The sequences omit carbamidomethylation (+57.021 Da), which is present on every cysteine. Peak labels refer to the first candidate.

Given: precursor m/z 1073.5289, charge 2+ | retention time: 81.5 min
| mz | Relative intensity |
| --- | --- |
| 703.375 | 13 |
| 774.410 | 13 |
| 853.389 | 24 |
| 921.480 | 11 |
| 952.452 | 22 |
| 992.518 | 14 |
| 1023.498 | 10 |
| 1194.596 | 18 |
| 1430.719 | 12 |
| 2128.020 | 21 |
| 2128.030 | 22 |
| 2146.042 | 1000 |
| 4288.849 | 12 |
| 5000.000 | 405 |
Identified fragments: 703.375 (y7); 774.410 (y8 +A); 921.480 (y9 +F); 992.518 (y10 +A); 1194.596 (y12 +AM); 1430.719 (y14 +HV); 853.389 (b7); 952.452 (b8 +V); 1023.498 (b9 +A); 2146.042 (p)
Call: ICVLDDHVAMAFAGLTADAR, probable, 90%
Share of listed intensity explained: 71%; Precursor neutral mass: 2145.043 Da; Order taken from the database: I1-D6, G14-R20

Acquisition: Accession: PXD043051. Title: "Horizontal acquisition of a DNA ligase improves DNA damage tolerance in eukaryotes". The biological source of the sample is Adineta vaga. Sample conditions: material: whole animal soluble protein extract. Protease: trypsin. The spectra were recorded on timsTOF Pro.